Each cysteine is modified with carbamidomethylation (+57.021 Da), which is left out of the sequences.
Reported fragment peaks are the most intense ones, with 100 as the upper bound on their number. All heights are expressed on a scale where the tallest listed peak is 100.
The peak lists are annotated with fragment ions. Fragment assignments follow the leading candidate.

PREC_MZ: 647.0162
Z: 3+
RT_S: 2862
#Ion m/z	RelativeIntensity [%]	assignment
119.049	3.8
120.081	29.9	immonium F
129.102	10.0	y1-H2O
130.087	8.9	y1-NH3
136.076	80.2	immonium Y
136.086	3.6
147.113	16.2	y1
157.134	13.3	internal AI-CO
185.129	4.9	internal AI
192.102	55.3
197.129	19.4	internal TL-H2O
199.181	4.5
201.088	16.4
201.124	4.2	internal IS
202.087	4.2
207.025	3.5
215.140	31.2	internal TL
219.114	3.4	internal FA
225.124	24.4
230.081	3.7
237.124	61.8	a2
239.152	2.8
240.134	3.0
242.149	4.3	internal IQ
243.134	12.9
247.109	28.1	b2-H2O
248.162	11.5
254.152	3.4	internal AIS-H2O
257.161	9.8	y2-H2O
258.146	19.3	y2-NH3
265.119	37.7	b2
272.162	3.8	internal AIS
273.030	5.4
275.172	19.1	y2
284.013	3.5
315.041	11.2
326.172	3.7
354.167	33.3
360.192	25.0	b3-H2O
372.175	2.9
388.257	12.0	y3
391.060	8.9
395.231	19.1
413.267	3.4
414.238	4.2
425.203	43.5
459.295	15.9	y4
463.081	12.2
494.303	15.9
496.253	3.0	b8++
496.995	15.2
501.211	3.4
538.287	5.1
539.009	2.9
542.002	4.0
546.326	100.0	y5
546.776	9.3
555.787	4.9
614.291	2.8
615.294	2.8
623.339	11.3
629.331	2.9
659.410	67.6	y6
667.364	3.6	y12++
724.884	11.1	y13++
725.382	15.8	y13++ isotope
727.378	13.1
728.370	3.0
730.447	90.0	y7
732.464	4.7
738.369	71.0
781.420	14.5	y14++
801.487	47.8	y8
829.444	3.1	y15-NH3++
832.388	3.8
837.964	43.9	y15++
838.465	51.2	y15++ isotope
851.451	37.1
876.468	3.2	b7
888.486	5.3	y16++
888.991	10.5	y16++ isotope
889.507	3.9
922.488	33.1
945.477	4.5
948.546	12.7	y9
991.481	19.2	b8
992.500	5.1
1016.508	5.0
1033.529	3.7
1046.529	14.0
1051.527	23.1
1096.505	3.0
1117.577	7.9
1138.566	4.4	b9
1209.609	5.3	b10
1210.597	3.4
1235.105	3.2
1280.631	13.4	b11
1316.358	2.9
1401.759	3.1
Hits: {"YTLIDRNDFAAISAIQK": 0.99}
Elemental formula: C87H139N23O27 | Theoretical neutral mass: 1938.0211 Da | Mass error: +2.9 ppm | Bond coverage: 15 of 16 | Species: Homo sapiens | Residues whose order the peaks leave open: R6-N7

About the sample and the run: The sample derives from Homo sapiens. The protease used was trypsin. The fragmentation method was HCD.